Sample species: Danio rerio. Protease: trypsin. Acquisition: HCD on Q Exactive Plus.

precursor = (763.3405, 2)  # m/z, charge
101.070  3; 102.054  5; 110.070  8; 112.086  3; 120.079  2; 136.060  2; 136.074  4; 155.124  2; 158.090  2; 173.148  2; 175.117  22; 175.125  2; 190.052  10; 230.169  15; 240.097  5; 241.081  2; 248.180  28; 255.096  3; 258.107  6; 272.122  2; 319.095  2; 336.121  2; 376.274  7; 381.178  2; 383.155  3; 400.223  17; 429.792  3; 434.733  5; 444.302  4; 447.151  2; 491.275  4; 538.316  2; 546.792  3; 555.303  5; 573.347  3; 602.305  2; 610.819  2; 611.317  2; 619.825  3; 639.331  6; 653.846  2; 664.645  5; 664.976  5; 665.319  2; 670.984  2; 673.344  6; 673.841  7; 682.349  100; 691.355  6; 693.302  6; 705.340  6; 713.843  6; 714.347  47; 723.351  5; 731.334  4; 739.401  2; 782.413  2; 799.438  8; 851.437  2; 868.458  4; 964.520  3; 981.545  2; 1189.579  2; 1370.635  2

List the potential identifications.
1) (ac)-M(ox)EQLS(ph)PEEIRR 0.99

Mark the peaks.
714.347: precursor-H3PO4(2+)
175.117: y1
400.223: y6(2+)
190.052: b1
799.438: y6
434.733: y7-H3PO4(2+)
102.054: imm E
555.303: y9-H3PO4(2+)
444.302: y3
731.334: precursor-CH4SO(2+)
491.275: y8-H3PO4(2+)
868.458: y7-H3PO4
112.086: imm R-NH3
619.825: y10-H3PO4(2+)
383.155: b3-CH4SO
101.070: imm Q
255.096: b2-CH4SO
573.347: y4
782.413: y6-NH3
319.095: b2
981.545: y8-H3PO4
158.090: y1-NH3
447.151: b3

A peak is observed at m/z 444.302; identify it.
The peak at m/z 444.302 comes from y3, that is, the last 3 residues (IRR), charge 1+.

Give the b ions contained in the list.
b1, b2 and b3.

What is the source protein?
Ubiquitin conjugation factor E4 B (ube4b, A0A8M9PKI9), residues 1 to 11.

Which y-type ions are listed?
y1, y3, y4 and y6.